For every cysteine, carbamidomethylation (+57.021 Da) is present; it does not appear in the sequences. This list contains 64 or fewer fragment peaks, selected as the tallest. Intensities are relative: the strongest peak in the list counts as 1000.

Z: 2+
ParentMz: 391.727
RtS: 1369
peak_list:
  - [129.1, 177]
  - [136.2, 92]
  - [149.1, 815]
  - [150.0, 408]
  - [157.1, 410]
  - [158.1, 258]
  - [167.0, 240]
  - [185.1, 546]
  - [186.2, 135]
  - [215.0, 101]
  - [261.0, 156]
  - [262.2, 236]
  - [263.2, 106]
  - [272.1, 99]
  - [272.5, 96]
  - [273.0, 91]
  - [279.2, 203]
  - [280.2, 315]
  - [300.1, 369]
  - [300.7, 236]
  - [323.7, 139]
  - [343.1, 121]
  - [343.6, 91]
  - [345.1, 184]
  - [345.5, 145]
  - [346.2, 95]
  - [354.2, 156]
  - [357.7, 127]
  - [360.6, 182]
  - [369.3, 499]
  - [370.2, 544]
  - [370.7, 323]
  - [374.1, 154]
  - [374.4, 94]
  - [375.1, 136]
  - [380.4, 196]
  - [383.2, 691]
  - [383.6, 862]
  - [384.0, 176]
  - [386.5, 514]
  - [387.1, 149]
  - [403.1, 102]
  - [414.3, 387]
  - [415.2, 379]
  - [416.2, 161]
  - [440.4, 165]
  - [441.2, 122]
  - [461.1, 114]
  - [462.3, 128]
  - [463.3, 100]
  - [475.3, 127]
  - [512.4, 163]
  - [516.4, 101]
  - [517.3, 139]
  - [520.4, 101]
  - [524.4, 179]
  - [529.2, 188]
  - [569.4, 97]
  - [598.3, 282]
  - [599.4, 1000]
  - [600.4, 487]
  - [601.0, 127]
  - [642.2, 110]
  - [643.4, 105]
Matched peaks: 369.3: y3; 440.4: y4; 598.3: y6; 185.1: b2; 343.1: b4; 414.3: b5; 157.1: a2 or y1-H2O; 272.1: b3 or y2; 383.2: prec-H2O^2
Assignment: AISAAPPR, very likely, 85%
Theoretical neutral mass: 781.4446 Da
Bonds covered: 3 of 7
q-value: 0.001
Stretches of unproven order: A1-I2, S3-A4, P6-R8

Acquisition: Taxon: Prymnesium parvum. Recorded for this sample: strain: 12B1; material: lyophilized cell pellet; extract: tryptic peptides (urea/SDS lysate). Enzymatic digestion was performed using trypsin. Spectra were recorded on Orbitrap Fusion using CID fragmentation. Fragment m/z values are accurate only to about 0.5.